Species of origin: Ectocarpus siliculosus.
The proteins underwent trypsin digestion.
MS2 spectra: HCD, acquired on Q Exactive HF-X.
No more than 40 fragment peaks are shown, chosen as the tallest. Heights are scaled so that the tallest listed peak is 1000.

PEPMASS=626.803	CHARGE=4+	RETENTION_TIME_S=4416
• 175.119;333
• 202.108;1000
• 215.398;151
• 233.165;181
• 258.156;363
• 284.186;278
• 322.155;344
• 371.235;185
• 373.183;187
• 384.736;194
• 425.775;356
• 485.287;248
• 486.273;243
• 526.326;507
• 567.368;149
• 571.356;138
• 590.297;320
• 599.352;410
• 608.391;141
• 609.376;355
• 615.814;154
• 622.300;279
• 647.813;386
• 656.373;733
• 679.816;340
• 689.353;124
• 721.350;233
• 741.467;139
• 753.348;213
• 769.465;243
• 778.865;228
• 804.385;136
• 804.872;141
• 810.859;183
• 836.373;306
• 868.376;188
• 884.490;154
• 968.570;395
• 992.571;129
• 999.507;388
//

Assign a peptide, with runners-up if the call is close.
1. TDRLIGLDDFDYM[Oxidation]LLNRDM[Oxidation]R | 99%

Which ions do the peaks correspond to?
175.12 y1 | 322.16 y2 | 622.30 y9²⁺ | 679.82 y10²⁺ | 753.35 y11²⁺ | 810.86 y12²⁺ | 868.38 y13²⁺ | 373.18 b3 | 486.27 b4 | 599.35 b5 | 656.37 b6 | 769.47 b7 | 884.49 b8 | 999.51 b9 | 258.16 y2-CH4SO | 647.81 y10-CH4SO²⁺ | 721.35 y11-CH4SO²⁺ | 778.87 y12-CH4SO²⁺ | 836.37 y13-CH4SO²⁺ | 571.36 a5 | 741.47 a7

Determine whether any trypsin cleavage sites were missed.
The peptide has 2, after R3 and R17.